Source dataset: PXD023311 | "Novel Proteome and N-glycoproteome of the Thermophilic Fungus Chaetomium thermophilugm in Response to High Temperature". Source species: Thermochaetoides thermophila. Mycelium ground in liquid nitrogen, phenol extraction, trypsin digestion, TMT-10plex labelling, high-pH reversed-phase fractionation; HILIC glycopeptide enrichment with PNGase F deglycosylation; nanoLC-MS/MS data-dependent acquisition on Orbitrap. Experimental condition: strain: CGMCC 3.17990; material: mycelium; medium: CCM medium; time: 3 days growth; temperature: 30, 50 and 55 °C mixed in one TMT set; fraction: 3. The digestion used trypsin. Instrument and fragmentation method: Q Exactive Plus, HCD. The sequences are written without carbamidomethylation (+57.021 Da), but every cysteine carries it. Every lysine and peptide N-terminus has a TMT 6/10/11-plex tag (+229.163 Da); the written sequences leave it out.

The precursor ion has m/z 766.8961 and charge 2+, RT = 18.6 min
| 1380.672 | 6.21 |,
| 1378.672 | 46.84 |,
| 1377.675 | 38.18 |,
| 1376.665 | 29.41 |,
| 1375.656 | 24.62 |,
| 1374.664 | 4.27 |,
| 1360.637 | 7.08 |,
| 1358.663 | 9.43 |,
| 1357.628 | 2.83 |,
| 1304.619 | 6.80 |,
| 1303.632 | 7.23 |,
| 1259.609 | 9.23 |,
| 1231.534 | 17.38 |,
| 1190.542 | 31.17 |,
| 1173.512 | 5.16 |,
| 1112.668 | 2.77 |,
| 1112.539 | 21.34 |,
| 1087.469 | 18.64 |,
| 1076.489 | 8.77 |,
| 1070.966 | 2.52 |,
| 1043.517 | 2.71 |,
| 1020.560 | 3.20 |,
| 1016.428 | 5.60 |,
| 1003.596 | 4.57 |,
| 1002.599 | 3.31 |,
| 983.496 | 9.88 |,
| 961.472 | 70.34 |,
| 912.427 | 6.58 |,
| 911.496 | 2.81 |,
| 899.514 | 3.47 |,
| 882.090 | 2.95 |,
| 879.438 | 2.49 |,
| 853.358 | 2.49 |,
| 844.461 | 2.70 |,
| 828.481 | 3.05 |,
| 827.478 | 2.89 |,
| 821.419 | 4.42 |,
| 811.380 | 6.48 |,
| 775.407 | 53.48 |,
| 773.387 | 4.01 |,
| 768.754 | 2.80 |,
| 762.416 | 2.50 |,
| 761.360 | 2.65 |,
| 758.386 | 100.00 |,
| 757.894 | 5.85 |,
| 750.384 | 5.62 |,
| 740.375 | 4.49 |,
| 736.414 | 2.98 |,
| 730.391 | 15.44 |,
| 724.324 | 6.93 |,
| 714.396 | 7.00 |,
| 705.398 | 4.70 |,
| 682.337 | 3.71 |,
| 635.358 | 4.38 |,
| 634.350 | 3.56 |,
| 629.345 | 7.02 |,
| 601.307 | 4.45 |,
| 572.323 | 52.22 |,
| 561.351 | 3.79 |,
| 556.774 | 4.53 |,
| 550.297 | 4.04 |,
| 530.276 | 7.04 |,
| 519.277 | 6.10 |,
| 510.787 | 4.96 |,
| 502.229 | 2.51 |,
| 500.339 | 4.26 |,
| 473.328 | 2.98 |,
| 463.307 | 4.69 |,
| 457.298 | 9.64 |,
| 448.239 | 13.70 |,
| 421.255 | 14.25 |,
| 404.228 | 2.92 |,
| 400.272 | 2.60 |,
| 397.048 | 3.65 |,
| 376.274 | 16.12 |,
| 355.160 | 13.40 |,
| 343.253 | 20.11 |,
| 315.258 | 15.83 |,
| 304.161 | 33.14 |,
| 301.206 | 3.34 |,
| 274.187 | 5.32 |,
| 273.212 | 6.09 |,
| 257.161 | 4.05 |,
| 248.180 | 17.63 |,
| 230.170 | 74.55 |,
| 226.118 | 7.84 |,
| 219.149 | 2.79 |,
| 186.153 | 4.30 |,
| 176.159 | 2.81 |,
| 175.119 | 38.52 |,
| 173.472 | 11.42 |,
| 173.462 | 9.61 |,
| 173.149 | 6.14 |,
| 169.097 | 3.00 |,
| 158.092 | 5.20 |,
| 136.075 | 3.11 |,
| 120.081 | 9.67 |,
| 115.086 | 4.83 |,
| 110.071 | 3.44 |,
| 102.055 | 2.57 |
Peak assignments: y1 +R at 175.119 | y2 +V at 274.187 | y3 +F at 421.255 | y4 +E at 550.297 | y6 +PQ at 775.407 | y8 +GE at 961.472 | y9 +D at 1076.489 | y10 +N at 1190.542 | b1 +I at 343.253 | b2 +N at 457.298 | b3 +D at 572.323 | b4 +G at 629.345 | b5 +E at 758.386 | b7 +PQ at 983.496 | b8 +E at 1112.539 | b9 +F at 1259.609 | b10 +V at 1358.663 | y1-17 at 158.092 | y2-17 at 257.161 | y3-17 at 404.228 | y10-17 at 1173.512 | b5-18 at 740.375 | a1 at 315.258 | a5 at 730.391 | parent-18^2 at 757.894 | internal-PQ at 226.118 | internal-EPQ at 355.160 | internal-PQEF at 502.229 | imm E at 102.055 | imm F at 120.081 | intact tag at 230.170
Plausible peptides:
1. INDGEPQEFVR (prob. 99%)
PTMs: only the fixed ones | Molecular formula: C64[13C]4H106N17[15N]O22 | Theoretical neutral mass: 1531.7834 Da | Share of listed intensity explained: 55% | Source protein: DNA-directed RNA polymerase subunit beta (CTHT_0054520, G0SBR6) | Position in protein: 137-147 | Protein's organism: Chaetomium thermophilum | Neutral mass: 1531.778 Da